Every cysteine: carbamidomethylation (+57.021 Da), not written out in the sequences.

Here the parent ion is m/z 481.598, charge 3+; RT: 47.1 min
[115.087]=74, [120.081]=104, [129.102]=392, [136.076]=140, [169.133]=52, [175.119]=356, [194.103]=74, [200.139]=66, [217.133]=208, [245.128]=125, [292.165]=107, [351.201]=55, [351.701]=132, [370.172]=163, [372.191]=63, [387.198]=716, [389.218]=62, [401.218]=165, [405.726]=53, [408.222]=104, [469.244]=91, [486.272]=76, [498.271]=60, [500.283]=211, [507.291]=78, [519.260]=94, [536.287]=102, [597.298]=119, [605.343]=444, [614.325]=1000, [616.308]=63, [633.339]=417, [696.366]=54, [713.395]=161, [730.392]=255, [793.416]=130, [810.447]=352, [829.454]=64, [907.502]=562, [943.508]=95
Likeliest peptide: YKPFPPVNLPDR (85%); alternatively KYPFPPVNLPDR (10%)
The order of two neighbouring residues is in doubt.
Chemical formula: C69H103N17O17
Explained intensity: 84%
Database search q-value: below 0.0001
Source protein: 2-isopropylmalate synthase (SMACR_05453, A0A8S8ZLV2)
Annotated peaks, taking the likeliest candidate:
- 120.081: immonium F
- 136.076: immonium Y
- 175.119: y1+
- 194.103: y3++
- 217.133: int(PF-CO)
- 245.128: int(PF)
- 292.165: b2+
- 370.172: y3-NH3+
- 372.191: b3-NH3+
- 387.198: y3+
- 389.218: b3+
- 405.726: y7++
- 408.222: int(PPVN)
- 500.283: y4+
- 519.260: b4-NH3+
- 536.287: b4+
- 597.298: y5-NH3+
- 605.343: a5+
- 614.325: y5+
- 616.308: b5-NH3+
- 633.339: b5+
- 696.366: y6-NH3+
- 713.395: y6+
- 730.392: b6+
- 793.416: y7-NH3+
- 810.447: y7+
- 829.454: b7+
- 907.502: y8+
- 943.508: b8+

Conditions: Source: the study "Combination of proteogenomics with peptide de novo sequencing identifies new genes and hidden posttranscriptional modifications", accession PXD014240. Sampled organism(s): Sordaria macrospora. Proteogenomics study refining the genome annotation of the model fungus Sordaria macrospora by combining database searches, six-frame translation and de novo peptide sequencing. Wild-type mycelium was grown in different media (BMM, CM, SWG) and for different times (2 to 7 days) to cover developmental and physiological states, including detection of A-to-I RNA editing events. Sample conditions: strain: R19027 (wild type); genotype: wild type; genome: PRJNA391581; material: mycelium; time: 7 days; medium: BMM liquid medium; method: trypsin digestion, pH 8. Digested with trypsin.